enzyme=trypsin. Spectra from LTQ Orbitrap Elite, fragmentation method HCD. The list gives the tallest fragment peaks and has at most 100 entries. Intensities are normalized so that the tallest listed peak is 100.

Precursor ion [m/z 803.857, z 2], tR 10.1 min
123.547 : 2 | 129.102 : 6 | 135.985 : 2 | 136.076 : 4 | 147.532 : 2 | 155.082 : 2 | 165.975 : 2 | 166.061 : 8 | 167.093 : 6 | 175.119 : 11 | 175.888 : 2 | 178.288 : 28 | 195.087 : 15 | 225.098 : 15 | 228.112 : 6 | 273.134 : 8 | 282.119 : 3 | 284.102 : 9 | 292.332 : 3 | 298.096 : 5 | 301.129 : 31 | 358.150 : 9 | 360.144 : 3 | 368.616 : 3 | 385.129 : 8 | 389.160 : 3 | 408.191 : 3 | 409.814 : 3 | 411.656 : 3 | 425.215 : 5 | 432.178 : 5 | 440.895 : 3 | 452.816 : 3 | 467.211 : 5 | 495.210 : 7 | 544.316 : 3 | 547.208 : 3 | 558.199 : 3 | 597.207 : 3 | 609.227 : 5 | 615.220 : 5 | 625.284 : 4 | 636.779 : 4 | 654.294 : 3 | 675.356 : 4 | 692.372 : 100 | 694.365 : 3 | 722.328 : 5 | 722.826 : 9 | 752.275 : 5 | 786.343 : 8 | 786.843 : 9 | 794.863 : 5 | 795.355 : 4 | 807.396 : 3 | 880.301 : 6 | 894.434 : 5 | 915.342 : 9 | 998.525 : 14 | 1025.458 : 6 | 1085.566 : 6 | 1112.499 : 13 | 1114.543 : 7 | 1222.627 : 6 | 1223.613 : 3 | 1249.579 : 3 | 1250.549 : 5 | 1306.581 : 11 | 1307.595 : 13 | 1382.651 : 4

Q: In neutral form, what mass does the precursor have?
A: Taking the proton mass 1.00728 off the m/z and then multiplying by 2 gives 1605.699 Da.

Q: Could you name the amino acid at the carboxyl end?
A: R, arginine.

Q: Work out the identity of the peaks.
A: 136.076 (imm. Y) | 155.082 (internal-PG) | 167.093 (internal-HG-CO) | 175.119 (y(1)) | 195.087 (internal-HG) | 273.134 (a(2)) | 282.119 (internal-GHS) | 301.129 (b(2)) | 358.150 (b(3)) | 408.191 (y(3)-NH3) | 425.215 (y(3)) | 467.211 (a(4)) | 495.210 (b(4)) | 625.284 (y(11)++) | 675.356 (y(6)-NH3) | 692.372 (y(6)) | 722.328 (y(13)++) | 794.863 (parent-H2O++) | 795.355 (parent-NH3++) | 807.396 (y(7)) | 894.434 (y(8)) | 915.342 (b(8)) | 1025.458 (y(9)) | 1112.499 (y(10)) | 1249.579 (y(11)) | 1306.581 (y(12)) | 1307.595 (y(12) 13C)

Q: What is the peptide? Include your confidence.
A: YHGHSMSDPGISYR
ID confidence: near certain, 99%
Other contenders: -
Probable co-eluting peptide: SHC(cam)HSPDIEGLQAR, 2+, precursor 803.87. Ions: 225.098 (b(2)) | 385.129 (b(3)) | 544.316 (y(5)) | 998.525 (y(9)) | 1382.651 (y(12))